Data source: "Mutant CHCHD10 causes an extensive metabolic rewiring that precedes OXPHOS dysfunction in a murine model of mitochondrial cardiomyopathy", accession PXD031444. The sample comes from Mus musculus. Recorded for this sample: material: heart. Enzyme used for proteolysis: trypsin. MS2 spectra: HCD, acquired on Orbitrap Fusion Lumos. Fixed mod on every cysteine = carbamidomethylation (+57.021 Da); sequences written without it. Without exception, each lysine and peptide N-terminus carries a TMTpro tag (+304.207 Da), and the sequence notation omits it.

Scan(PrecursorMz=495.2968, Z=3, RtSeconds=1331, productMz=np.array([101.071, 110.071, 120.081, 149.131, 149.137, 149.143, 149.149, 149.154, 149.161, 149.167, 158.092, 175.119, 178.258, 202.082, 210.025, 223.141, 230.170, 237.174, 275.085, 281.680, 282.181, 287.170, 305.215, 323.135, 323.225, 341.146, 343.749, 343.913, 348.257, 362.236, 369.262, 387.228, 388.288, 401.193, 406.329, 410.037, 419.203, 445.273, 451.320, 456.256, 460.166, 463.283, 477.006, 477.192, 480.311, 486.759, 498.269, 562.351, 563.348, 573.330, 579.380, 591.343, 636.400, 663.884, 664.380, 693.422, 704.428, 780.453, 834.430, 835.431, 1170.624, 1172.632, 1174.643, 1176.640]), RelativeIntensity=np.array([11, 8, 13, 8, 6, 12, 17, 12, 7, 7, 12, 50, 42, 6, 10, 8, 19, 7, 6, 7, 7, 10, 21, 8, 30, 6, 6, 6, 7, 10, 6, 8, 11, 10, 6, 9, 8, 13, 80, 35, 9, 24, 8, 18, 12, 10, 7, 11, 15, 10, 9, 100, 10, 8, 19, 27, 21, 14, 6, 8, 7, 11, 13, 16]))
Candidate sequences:
1. GTQLSGGQK: confident, 99%
Mods: only the fixed ones | Molecular formula: C51[13C]14H112N14[15N]4O20 | Mass error: +2.3 ppm | Matched intensity: 40%
Ions assigned: 451.32 -> y1; 579.38 -> y2; 636.40 -> y3; 693.42 -> y4; 780.45 -> y5; 362.24 -> b1; 463.28 -> b2; 591.34 -> b3; 704.43 -> b4; 562.35 -> y2-NH3; 281.68 -> y2-NH3²⁺; 445.27 -> b2-H2O; 573.33 -> b3-H2O; 563.35 -> a3; 202.08 -> SGG internal; 101.07 -> Q immonium; 305.22 -> whole tag